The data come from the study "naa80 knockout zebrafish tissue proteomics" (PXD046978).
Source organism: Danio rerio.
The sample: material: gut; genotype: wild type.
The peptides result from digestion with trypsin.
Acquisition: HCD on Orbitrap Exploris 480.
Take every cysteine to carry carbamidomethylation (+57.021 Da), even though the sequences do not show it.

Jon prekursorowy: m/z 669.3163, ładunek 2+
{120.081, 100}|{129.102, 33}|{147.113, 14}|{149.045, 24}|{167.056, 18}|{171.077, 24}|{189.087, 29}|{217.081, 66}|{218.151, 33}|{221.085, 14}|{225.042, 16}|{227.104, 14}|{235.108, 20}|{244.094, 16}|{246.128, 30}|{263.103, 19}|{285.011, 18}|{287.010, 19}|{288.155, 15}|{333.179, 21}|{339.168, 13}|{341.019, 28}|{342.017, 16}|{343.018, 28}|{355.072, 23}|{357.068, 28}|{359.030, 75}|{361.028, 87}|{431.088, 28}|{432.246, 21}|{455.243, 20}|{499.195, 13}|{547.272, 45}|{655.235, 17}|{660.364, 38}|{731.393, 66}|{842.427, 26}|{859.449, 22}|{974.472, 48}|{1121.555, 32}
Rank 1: TDFDQAIDVDAK
Est. probability: 99%
Mods: none; Elemental formula: C57H88N14O23; Calculated monoisotopic mass: 1336.6147 Da; Precursor error: +2.5 ppm; Explained intensity: 53%; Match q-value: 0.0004; Protein match: Apolipoprotein Bb, tandem duplicate 1 isoform X1 (apobb.1, A0A8M2B7H0); Protein positions: 2975-2986; Taxon: Danio rerio; Observed mass: 1336.618 Da; Cleavage: one end was not made by the enzyme; Order not fixed by the main ion series: T1-D2
Fragment annotation:
- 120.081: imm F
- 129.102: y1-18
- 147.113: y1
- 189.087: a2
- 217.081: b2
- 218.151: y2
- 235.108: int. DF-28
- 244.094: int. DQ
- 263.103: int. DF
- 333.179: y3
- 432.246: y4
- 547.272: y5
- 660.364: y6
- 731.393: y7
- 842.427: y8-17
- 859.449: y8
- 974.472: y9
- 1121.555: y10